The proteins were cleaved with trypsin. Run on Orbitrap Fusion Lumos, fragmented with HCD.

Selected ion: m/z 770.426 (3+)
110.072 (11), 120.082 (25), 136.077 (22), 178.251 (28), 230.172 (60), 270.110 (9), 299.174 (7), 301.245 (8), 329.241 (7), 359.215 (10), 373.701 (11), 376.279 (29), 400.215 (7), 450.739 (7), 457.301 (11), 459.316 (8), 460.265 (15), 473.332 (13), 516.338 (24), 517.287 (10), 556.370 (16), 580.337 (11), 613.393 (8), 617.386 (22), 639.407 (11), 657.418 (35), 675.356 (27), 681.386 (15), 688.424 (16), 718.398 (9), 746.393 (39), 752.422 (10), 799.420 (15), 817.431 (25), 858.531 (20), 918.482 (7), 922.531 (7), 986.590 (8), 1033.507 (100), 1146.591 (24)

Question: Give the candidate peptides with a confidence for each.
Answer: [TMT6plex]-ASETGAATN[Deamidated]IIQGLATGM[Oxidation]K[TMT6plex]
Confidence in the match: confident, 99%

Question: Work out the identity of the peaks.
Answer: [(230.172, "tag ion"), (299.174, "int IQG"), (376.279, "y1"), (459.316, "y2-CH4SO"), (516.338, "y3-CH4SO"), (517.287, "b3"), (580.337, "y3"), (617.386, "y4-CH4SO"), (675.356, "b5"), (681.386, "y4"), (688.424, "y5-CH4SO"), (718.398, "a6"), (746.393, "b6"), (752.422, "y5"), (799.420, "b7-H2O"), (817.431, "b7"), (858.531, "y7-CH4SO"), (918.482, "b8"), (922.531, "y7"), (986.590, "y8-CH4SO"), (1033.507, "b9"), (1146.591, "b10")]

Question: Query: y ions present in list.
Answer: y1, y3, y4, y5 and y7.

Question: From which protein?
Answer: Putative K(+)-stimulated pyrophosphate-energized sodium pump (hppA, B8FXV7), residues 360 to 378.

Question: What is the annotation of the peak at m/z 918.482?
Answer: m/z 918.482 is assigned as b8, that is, the first 8 residues (ASETGAAT), charge 1+.